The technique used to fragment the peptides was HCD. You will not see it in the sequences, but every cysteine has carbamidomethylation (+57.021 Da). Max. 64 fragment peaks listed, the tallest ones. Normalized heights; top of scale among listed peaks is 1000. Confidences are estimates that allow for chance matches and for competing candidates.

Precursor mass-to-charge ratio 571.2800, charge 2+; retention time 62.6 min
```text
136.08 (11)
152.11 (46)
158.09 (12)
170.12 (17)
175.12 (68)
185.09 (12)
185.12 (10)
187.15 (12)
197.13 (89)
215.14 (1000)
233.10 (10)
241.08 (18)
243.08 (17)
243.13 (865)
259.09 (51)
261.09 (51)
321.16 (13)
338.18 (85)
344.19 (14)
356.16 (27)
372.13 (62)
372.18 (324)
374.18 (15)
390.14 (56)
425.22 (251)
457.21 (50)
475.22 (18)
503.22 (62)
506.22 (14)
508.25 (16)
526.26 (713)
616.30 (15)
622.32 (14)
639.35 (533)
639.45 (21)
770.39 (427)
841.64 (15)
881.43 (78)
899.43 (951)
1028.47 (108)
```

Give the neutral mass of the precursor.
First m/z − 1.00728, then × 2: 1140.545 Da.

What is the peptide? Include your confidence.
LEEMLTSYR
Confidence: 0.90

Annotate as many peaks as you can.
y1 (175.12) | y2 (338.18) | y3 (425.22) | y4 (526.26) | y5 (639.35) | y6 (770.39) | y7 (899.43) | y8 (1028.47) | b2 (243.13) | b3 (372.18) | b4 (503.22) | b5 (616.30) | y1-NH3 (158.09) | y2-NH3 (321.16) | y4-H2O (508.25) | y5-NH3 (622.32) | y7-H2O (881.43) | a2 (215.14) | a3 (344.19) | a4 (475.22) | int. EM-CO (233.10) | int. EE-H2O (241.08) | int. EM-H2O (243.08) | int. EE (259.09) | int. EM (261.09) | int. EML-H2O (356.16) | int. EEM-H2O (372.13) | int. EML (374.18) | int. EEM (390.14) | imm Y (136.08)

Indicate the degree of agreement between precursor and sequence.
Calculated m/z: 571.2815; error: -2.7 ppm.